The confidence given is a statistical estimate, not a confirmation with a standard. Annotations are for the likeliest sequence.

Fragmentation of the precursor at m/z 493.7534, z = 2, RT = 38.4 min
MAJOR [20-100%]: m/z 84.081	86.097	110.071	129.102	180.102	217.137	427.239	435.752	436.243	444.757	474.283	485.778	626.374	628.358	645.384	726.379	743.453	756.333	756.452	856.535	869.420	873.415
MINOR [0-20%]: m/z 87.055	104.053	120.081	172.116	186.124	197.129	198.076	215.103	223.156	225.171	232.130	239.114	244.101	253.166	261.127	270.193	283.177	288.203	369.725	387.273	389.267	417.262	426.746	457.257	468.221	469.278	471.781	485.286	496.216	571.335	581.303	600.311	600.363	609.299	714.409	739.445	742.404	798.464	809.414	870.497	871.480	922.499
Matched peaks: {"469.278": "y4", "726.379": "y7", "873.415": "y8", "261.127": "b2", "756.333": "b7", "869.420": "b8", "809.414": "y8-CH4SO", "197.129": "b2-CH4SO", "86.097": "imm(L/I)", "104.053": "imm(M)", "110.071": "imm(H)"}
Putative peptide: IM[+15.9949]GAETHIV [0.99]
Chemical formula: C42H71N11O14S
Precursor mass error: +2.0 ppm
Bonds covered: 5 of 8
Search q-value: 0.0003
Source protein: Outer kinetochore KNL1 complex subunit KNL1 (KNL1, Q8NG31)
Protein positions: 416-424
Probably co-isolated: RLFGPGKNV/2 at m/z 494.29, with y2 232.130, b2 270.193, b3 417.262, b4 474.283, b5 571.335, b6 628.358, b7 756.452, b8 870.497

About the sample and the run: This sample is of Homo sapiens origin. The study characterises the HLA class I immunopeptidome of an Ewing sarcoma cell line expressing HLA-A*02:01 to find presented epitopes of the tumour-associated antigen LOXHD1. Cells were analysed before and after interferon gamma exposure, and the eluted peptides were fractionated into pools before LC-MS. Experimental condition: run type: fraction series; strain: SK-N-MC expressing HLA-A*02:01; material: cells; health: Ewing sarcoma; treatment: untreated; extract: HLA class I peptides (bb7.2 immunoprecipitation); fraction: 7. The analysis was done without digesting the sample with a protease. Acquired on Orbitrap Fusion.